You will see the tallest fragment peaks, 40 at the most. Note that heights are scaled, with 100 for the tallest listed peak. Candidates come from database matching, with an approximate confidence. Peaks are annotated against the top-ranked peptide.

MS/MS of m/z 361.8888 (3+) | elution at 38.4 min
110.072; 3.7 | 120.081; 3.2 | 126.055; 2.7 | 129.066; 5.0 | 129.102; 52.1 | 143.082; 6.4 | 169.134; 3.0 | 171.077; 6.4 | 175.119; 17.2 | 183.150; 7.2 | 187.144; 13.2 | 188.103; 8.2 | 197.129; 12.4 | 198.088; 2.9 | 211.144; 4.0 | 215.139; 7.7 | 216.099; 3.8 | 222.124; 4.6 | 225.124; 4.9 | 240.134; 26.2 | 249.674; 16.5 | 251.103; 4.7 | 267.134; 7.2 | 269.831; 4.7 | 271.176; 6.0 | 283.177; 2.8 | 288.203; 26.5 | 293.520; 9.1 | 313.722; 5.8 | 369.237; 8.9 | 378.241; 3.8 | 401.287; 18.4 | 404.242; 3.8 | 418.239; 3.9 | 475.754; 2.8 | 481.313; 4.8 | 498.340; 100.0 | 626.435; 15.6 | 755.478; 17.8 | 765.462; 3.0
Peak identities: 175.119 (y1+ +R), 288.203 (y2+ +L), 401.287 (y3+ +I), 498.340 (y4+ +P), 249.674 (y4++), 626.435 (y5+ +K), 313.722 (y5++), 755.478 (y6+ +E), 378.241 (y6++), 216.099 (b2+ +NT), 271.176 (y2-NH3+), 481.313 (y4-NH3+), 369.237 (y6-H2O++), 198.088 (b2-H2O+), 188.103 (a2+), 183.150 (internal PI-CO), 187.144 (internal TI-CO), 197.129 (internal TI-H2O), 211.144 (internal PI), 215.139 (internal TI)
Peptide candidates: {"NTIEKPILR": 0.99}
PTMs: none; Calculated monoisotopic mass: 1082.6448 Da; Intensity explained: 65%; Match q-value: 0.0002; Protein match: Sentrin-specific protease 7 (SENP7, Q9BQF6); Residues: 417-425

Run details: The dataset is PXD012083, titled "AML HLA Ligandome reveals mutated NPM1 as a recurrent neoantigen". Organism of origin: Homo sapiens. The study profiles HLA class I and class II (HLA-DR) ligandomes of primary acute myeloid leukemia tumor samples and two AML cell lines to look for endogenous neoantigens from recurrent shared mutations such as NPM1. Thirteen patient PBMC samples were each measured three times with complementary acquisition methods on an Orbitrap Elite, and the cell lines were measured on a Fusion Lumos. Experimental condition: clinical group: acute myeloid leukemia; extract: HLA-bound peptides (immunoprecipitation). The peptides were analyzed without enzymatic digestion. The fragmentation method was HCD.